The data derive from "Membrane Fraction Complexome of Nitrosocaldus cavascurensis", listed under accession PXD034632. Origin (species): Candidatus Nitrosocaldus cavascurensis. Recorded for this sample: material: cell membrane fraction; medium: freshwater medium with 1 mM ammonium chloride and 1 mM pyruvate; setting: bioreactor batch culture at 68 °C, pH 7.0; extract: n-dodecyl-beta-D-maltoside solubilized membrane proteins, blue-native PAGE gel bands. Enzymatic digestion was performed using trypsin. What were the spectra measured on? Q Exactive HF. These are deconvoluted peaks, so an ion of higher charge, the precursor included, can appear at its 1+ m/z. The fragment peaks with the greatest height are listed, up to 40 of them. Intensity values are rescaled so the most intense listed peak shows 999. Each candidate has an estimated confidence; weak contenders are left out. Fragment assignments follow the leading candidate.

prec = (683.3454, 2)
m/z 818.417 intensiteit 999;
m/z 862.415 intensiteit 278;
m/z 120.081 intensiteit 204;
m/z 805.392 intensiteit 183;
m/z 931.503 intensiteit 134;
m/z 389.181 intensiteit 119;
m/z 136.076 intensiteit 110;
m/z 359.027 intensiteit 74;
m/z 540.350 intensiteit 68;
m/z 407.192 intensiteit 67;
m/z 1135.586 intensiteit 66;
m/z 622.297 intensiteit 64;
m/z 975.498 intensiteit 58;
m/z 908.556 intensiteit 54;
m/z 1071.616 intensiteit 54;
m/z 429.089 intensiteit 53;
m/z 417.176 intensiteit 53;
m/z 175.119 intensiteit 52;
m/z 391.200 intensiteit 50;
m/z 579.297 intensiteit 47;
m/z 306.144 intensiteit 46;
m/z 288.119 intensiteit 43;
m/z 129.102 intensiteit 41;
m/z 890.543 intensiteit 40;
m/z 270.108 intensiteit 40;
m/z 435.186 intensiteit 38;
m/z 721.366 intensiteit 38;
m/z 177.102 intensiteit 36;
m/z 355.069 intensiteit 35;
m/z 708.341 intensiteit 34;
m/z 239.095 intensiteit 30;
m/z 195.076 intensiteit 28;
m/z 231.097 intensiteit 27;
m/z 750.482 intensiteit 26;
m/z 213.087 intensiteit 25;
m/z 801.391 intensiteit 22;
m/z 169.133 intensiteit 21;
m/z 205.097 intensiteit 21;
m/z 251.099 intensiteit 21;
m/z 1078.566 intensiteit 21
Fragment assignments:
imm(F) 120.081
y1 175.119
internal GF-28 177.102
internal GF 205.097
b2-18 213.087
b2 231.097
b3-18 270.108
b3 288.119
internal TGF 306.144
a4 407.192
b4-18 417.176
b4 435.186
y5 622.297
y6 721.366
y7-17 801.391
y7 818.417
y8 931.503
y9 1078.566
y10 1135.586
Potential peptides:
#1 ETGFLPVNAM[Dioxidation]VR: high, 85%
Modifications: dioxidation on M10
Formula: C59H96N16O19S
Theoretical neutral mass: 1364.6758 Da
Error: +0.3 ppm
Intensity explained: 58%
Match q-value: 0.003
Protein: Uncharacterized protein (NCAV_1419, A0A2K5ASH0)
Protein positions: 36-47
Species: Candidatus Nitrosocaldus
Observed mass: 1364.676 Da